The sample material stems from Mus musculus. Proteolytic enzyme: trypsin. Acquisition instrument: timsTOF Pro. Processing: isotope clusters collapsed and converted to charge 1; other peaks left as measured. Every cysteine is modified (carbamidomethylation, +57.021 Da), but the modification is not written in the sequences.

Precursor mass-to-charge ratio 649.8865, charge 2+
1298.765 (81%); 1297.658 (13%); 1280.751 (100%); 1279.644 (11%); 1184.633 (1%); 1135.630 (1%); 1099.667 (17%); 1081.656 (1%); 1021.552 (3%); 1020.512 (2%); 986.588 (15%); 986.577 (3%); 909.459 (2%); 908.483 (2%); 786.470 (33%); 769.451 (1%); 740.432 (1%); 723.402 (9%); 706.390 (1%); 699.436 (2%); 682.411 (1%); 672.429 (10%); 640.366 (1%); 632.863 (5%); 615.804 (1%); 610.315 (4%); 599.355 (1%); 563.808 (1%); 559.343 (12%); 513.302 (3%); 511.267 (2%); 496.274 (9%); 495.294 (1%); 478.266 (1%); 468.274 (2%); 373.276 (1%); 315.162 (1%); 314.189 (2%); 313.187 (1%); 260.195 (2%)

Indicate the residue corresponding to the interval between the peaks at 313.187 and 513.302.
It works out to 200.115, which fits lysine (K) with lactylation (residue mass 200.116).

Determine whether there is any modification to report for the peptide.
Reportable modification: yes; lactylation on K4.

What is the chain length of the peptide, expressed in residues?
11 residues.

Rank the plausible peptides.
#1 QALK[+72.0211]NLGEILK, strong

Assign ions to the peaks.
260.195 [y2]; 313.187 [b3]; 373.276 [y3]; 495.294 [b4-H2O]; 496.274 [b4-NH3]; 513.302 [b4]; 559.343 [y5]; 610.315 [b5-NH3]; 672.429 [y6]; 723.402 [b6-NH3]; 740.432 [b6]; 769.451 [y7-NH3]; 786.470 [y7]; 908.483 [b8-H2O]; 909.459 [b8-NH3]; 986.588 [y8]; 1021.552 [b9-H2O]; 1081.656 [y9-H2O]; 1099.667 [y9]; 1135.630 [b10-NH3]; 1298.765 [parent]

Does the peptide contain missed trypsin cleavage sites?
No missed sites.

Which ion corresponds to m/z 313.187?
m/z 313.187 represents b3, namely the first 3 residues (QAL), charge 1+.